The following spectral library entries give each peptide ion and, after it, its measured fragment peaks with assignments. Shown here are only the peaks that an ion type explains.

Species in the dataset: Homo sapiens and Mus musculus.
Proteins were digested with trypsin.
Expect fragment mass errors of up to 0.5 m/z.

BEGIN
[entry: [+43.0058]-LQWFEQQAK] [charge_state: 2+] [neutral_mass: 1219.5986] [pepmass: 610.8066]
(532.94,1000) (y8^2)
(936.52,696) (y7)
(750.47,459) (y6)
(1074.52,390) (b8)
(471.27,329) (b3)
(937.57,290) (y7 iso1)
(603.45,286) (y5)
(474.34,251) (y4)
(747.36,232) (b5)
(285.11,218) (b2)
(1075.60,194) (b8 iso1)
(751.43,156) (y6 iso1)
(472.36,113) (b3 iso1)
(346.30,106) (y3)
(1003.60,104) (b7)
(218.10,70) (y2)
(475.41,69) (y4 iso1)
(1004.53,51) (b7 iso1)
(875.33,47) (b6)
END
Estimated confidence: 85%